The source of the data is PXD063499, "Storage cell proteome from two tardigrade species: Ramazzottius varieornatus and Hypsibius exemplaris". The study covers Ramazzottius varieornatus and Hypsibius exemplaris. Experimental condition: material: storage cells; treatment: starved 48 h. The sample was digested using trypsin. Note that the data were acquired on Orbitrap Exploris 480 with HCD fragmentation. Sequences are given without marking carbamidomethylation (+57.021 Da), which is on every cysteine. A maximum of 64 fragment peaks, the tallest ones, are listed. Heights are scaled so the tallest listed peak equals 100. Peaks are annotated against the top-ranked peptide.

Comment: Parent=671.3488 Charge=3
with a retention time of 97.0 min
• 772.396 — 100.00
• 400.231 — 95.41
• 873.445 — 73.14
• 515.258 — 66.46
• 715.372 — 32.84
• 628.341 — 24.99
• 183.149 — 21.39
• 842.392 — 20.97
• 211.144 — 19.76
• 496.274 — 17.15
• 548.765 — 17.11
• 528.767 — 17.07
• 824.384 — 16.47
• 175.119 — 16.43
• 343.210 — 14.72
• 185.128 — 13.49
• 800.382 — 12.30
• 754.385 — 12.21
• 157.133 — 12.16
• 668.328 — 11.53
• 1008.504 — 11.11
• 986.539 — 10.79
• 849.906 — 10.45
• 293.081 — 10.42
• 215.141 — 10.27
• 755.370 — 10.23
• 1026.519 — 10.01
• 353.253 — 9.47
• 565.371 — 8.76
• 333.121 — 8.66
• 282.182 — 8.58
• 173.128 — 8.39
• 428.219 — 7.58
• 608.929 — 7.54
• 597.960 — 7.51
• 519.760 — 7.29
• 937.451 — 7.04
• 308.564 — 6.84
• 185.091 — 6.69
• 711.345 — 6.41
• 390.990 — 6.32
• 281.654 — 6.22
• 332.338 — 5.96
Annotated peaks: 175.119 y1+ +R, 343.210 y3+ +PA, 400.231 y4+ +G, 515.258 y5+ +D, 628.341 y6+ +L, 715.372 y7+ +S, 772.396 y8+ +G, 873.445 y9+ +T, 185.128 b2+ +LA, 282.182 b3+ +P, 565.371 b6+ +LGL, 1026.519 b11+, 754.385 y8-H2O+, 755.370 y8-NH3+, 428.219 y9-H2O++, 528.767 y11-NH3++, 800.382 y17-H2O++, 1008.504 b11-H2O+, 157.133 a2+, 183.149 int. PL-CO, 211.144 int. PL, 215.141 int. LT, 496.274 int. PLGLD
ID: LAPLGLDGDSSLTGSLDGPAR
Confidence: 99%
Lower-ranked matches: nothing close
Calculated mass: 2011.0222 Da | Mass error: +1.2 ppm | Bond coverage: 12 of 20 | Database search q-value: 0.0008 | Taxon: Ramazzottius varieornatus | Measured neutral mass: 2011.025 Da | Cleavage: one end was not made by the enzyme